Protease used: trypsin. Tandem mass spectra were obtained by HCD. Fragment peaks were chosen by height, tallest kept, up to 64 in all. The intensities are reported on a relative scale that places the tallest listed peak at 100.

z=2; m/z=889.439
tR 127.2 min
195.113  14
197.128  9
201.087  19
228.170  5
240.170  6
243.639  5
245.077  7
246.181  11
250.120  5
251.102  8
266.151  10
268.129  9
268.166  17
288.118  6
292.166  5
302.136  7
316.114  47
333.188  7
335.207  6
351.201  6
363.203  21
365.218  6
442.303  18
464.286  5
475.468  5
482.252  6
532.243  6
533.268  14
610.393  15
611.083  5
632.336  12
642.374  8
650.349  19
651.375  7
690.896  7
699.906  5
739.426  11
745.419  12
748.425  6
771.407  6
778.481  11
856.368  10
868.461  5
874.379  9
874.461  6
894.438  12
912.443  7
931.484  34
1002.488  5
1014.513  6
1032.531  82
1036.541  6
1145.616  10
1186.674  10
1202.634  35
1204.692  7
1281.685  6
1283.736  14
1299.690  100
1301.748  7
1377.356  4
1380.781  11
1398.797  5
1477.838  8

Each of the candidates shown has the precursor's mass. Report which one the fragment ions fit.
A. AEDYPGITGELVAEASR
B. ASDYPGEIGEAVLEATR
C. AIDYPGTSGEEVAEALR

The answer is A, AEDYPGITGELVAEASR. b and y ions that find a matching peak: 13 for A, 0 for B and 0 for C.

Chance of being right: 0.90
Peaks accounted for:
1299.690  y13
1032.531  y10
316.114  b3
1202.634  y12
931.484  y9
201.087  b2
650.349  y13 2+
268.166  int PGI
533.268  y5
745.419  y7
632.336  y6
1145.616  y11
245.077  int ED
333.188  y3
874.461  y8
1281.685  y13-H2O
288.118  a3
1014.513  y10-H2O